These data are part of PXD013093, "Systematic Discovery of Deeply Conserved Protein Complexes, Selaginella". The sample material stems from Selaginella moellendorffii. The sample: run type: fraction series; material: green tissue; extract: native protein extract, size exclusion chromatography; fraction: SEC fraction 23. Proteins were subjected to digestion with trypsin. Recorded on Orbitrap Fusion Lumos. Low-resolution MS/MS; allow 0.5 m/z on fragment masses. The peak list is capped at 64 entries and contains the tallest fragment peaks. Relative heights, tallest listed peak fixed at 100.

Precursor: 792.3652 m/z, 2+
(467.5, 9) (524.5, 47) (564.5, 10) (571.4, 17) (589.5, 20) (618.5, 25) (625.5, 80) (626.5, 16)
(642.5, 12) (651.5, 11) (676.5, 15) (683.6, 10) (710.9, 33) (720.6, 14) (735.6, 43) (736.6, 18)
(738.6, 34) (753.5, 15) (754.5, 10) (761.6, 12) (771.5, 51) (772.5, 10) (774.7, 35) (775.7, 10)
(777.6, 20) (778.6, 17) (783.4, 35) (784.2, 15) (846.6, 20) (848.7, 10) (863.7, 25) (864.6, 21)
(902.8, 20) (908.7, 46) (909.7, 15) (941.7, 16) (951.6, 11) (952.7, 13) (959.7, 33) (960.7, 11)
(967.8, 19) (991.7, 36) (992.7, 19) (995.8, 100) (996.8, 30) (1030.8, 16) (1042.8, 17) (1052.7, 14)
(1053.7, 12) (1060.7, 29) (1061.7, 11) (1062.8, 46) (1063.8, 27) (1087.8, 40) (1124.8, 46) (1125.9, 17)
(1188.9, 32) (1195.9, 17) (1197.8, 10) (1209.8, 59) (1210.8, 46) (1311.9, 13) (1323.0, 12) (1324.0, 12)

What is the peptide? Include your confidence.
* SGEDAESLGLTGYER (99%)

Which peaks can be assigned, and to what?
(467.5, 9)[y3] (524.5, 47)[y4] (564.5, 10)[unknown] (571.4, 17)[b6-H2O] (589.5, 20)[b6] (618.5, 25)[unknown] (625.5, 80)[y5] (626.5, 16)[y5+i]
(642.5, 12)[unknown] (651.5, 11)[unknown] (676.5, 15)[b7] (683.6, 10)[unknown] (710.9, 33)[unknown] (720.6, 14)[y6-H2O or y13^2] (735.6, 43)[unknown] (736.6, 18)[unknown]
(738.6, 34)[y6] (753.5, 15)[unknown] (754.5, 10)[unknown] (761.6, 12)[a8] (771.5, 51)[b8-H2O] (772.5, 10)[b8-H2O+i] (774.7, 35)[unknown] (775.7, 10)[unknown]
(777.6, 20)[y7-H2O] (778.6, 17)[unknown] (783.4, 35)[p-H2O^2] (784.2, 15)[unknown] (846.6, 20)[b9] (848.7, 10)[unknown] (863.7, 25)[unknown] (864.6, 21)[unknown]
(902.8, 20)[unknown] (908.7, 46)[y8] (909.7, 15)[y8+i] (941.7, 16)[b10-H2O] (951.6, 11)[unknown] (952.7, 13)[unknown] (959.7, 33)[b10] (960.7, 11)[b10+i]
(967.8, 19)[unknown] (991.7, 36)[unknown] (992.7, 19)[unknown] (995.8, 100)[y9] (996.8, 30)[y9+i] (1030.8, 16)[unknown] (1042.8, 17)[b11-H2O] (1052.7, 14)[unknown]
(1053.7, 12)[unknown] (1060.7, 29)[b11] (1061.7, 11)[b11+i] (1062.8, 46)[unknown] (1063.8, 27)[unknown] (1087.8, 40)[unknown] (1124.8, 46)[y10] (1125.9, 17)[y10+i]
(1188.9, 32)[unknown] (1195.9, 17)[y11] (1197.8, 10)[unknown] (1209.8, 59)[unknown] (1210.8, 46)[unknown] (1311.9, 13)[unknown] (1323.0, 12)[unknown] (1324.0, 12)[unknown]

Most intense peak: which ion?
You are looking at y9 at m/z 995.8, which corresponds to the last 9 residues (SLGLTGYER), charge 1+.

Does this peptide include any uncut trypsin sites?
No, none.